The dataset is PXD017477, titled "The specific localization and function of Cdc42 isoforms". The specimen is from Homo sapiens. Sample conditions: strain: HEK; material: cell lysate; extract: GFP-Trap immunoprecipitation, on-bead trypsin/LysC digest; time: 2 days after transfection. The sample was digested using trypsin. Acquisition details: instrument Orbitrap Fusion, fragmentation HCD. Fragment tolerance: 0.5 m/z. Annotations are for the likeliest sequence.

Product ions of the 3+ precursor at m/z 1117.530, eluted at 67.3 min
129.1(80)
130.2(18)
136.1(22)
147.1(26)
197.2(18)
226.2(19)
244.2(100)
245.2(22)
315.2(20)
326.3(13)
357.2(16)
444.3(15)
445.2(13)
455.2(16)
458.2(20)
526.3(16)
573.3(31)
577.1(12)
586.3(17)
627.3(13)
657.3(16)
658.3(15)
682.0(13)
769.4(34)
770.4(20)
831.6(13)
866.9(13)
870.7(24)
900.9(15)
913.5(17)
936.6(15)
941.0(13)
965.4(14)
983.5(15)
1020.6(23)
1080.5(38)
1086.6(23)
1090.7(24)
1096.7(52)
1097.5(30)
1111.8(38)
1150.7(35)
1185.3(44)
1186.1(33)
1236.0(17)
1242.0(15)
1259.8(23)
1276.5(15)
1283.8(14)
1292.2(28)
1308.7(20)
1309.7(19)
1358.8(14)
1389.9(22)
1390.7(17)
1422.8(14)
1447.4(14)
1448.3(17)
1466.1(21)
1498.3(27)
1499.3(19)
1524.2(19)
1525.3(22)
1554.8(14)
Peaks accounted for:
147.1: y1
244.2: y2
315.2: y3
444.3: y4
769.4: y7
983.5: y9
1422.8: y12
1185.3: y21 2+
1447.4: y25 2+
357.2: b3
458.2: b4
129.1: y1-H2O
226.2: y2-H2O
573.3: y5 or b5
1389.9: y24 2+ or b24 2+
1111.8: p-H2O 3+
136.1: immonium Y
770.4: y7 M+1
Interpretation: IDKTDYM[+15.9949]VGSYGPRAEEYEFLTPVEEAPK [99%]
Modified residues: oxidation on M7
Calculated monoisotopic mass: 3349.5700 Da
Bonds covered: 10 of 28
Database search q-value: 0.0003
Observed mass: 3349.568 Da
Order not shown by the fragments: I1-K3, D5-V8, G9-E17, Y18-F20, L21-T22, P23-E25